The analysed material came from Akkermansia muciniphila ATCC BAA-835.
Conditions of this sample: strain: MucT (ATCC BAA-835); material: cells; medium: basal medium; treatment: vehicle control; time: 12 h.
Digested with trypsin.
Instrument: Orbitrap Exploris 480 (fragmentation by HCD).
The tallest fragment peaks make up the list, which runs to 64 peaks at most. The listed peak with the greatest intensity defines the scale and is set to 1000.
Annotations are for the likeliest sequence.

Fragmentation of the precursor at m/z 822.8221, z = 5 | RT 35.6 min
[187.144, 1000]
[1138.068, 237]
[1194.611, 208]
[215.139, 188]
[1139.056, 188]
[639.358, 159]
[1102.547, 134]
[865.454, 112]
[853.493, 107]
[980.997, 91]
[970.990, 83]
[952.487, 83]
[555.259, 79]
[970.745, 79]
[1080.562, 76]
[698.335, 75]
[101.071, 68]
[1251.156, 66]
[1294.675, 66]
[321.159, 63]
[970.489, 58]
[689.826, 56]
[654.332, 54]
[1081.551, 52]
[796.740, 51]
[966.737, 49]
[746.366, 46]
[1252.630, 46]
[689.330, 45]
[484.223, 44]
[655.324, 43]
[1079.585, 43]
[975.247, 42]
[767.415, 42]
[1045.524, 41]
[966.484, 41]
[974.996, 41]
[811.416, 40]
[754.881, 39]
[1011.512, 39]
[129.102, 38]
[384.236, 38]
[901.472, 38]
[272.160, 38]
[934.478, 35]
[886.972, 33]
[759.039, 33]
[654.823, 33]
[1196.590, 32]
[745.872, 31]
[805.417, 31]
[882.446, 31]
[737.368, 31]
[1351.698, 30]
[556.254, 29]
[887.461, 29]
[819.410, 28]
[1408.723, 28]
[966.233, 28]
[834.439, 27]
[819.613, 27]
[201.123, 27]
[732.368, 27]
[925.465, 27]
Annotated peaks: 101.07 -> Q immonium | 129.10 -> y1-H2O | 187.14 -> a2 | 201.12 -> internal-SL | 215.14 -> b2 | 272.16 -> b3 | 321.16 -> y2 | 384.24 -> internal-GAVR | 484.22 -> y3 | 555.26 -> y4 | 654.33 -> y5 | 759.04 -> y19+++ | 767.42 -> y6 | 796.74 -> y20+++ | 819.41 -> precursor-NH3^5 | 819.61 -> precursor-NH3^5 isotope | 834.44 -> y21+++ | 853.49 -> b9 | 882.45 -> y7 | 886.97 -> y14++ | 901.47 -> y23+++ | 952.49 -> y15++ | 981.00 -> y16++ | 1045.52 -> y17++ | 1079.59 -> b11 | 1102.55 -> y18++ | 1138.07 -> y19++ | 1194.61 -> y20++ | 1251.16 -> y21++ | 1252.63 -> y10 | 1294.68 -> b13 | 1351.70 -> y23++ | 1408.72 -> b14
Likeliest peptide: TIGAVRPSAPESQNNSLLANEGMYTKKELQDLVAYC[Propionamide]K (75%) or something unlisted (25%)